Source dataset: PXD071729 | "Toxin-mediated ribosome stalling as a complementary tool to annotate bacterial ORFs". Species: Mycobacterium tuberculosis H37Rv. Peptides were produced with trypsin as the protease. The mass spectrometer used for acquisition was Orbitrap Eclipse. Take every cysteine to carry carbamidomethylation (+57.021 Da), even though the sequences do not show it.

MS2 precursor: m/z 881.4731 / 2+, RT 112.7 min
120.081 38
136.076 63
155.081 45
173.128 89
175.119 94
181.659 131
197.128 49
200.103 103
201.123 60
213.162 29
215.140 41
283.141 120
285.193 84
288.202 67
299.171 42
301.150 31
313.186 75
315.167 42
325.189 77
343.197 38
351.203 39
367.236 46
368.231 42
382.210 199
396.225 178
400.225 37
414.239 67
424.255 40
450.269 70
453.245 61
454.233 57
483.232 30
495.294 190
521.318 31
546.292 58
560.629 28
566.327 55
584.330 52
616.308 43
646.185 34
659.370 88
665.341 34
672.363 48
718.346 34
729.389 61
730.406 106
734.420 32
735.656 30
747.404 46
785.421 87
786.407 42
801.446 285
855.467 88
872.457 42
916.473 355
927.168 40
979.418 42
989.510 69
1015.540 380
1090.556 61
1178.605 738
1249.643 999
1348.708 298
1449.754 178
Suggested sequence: AGALTVAYVDAALEELR (secure, 99%)
Modifications: none
Formula: C78H128N20O26
Mass error: +0.4 ppm
Matched intensity: 71%
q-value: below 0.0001
Taxon: Mycobacterium tuberculosis
Measured neutral mass: 1760.932 Da
Marked peaks:
ion	m/z
imm. Y	136.076
int. TV-CO	173.128
y1	175.119
int. LT-H2O	197.128
b3	200.103
int. TV	201.123
int. LT	215.140
a4	285.193
y2	288.202
b4	313.186
int. GALT	343.197
b5-H2O	396.225
b5	414.239
b6-H2O	495.294
y4	546.292
b7-H2O	566.327
y5	659.370
b8-H2O	729.389
y6	730.406
b8	747.404
y7	801.446
p-H2O++	872.457
y8	916.473
y9	1015.540
y10	1178.605
y11	1249.643
y12	1348.708
y13	1449.754